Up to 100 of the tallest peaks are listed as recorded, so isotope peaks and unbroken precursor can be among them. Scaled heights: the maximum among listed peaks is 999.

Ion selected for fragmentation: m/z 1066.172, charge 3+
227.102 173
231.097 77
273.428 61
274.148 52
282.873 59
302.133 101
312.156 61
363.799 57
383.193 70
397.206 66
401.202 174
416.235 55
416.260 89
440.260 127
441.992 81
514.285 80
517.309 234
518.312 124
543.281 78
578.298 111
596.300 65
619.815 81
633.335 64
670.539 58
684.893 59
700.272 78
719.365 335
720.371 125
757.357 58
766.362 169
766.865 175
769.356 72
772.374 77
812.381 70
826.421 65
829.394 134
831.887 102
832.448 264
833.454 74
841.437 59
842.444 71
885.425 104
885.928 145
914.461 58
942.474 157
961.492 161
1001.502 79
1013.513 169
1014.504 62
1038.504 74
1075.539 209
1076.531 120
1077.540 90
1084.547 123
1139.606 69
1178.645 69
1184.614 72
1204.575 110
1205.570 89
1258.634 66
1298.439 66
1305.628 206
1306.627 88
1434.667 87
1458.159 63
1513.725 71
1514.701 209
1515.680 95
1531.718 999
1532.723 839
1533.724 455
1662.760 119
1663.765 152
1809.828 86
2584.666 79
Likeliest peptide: VTEAIEEGIAAATMFMPETENELSDTQLR
Match confidence: high
Elemental formula: C135H218N34O51S2; Calculated monoisotopic mass: 3195.4952 Da; Protein match: 5'-nucleotidase, cytosolic IB b (LOC115574610, A0A671Y2P5); Residues whose order the peaks leave open: V1-A4, A12-M14, S24-D25, Q27-R29
Ion assignments: 227.102 (int(PE)), 231.097 (int(TE)), 302.133 (int(TEA)), 312.156 (b3-H2O), 383.193 (b4-H2O), 401.202 (b4), 416.260 (y3), 514.285 (b5), 517.309 (y4), 518.312 (y4+i), 700.272 (int(PETENE)), 719.365 (y6), 720.371 (y6+i), 757.357 (y13-H2O^2), 766.362 (y13^2), 766.865 (y13^2+i), 772.374 (b7), 829.394 (b8), 831.887 (y14^2), 832.448 (y7), 833.454 (y7+i), 942.474 (b9), 961.492 (y8), 1013.513 (b10), 1075.539 (y9), 1084.547 (b11), 1204.575 (y10), 1205.570 (y10+i), 1305.628 (y11), 1306.627 (y11+i), 1434.667 (y12), 1513.725 (y13-H2O), 1514.701 (y13-NH3), 1531.718 (y13), 1532.723 (y13+i), 1533.724 (y13+2i), 1662.760 (y14), 1663.765 (y14+i), 1809.828 (y15)

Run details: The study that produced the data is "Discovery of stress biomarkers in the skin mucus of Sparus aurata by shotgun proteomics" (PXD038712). The biological material was derived from Sparus aurata. Sample conditions: material: skin mucus; treatment: hypoxia. The protein sample was treated with trypsin for digestion. Spectrometer: Q Exactive.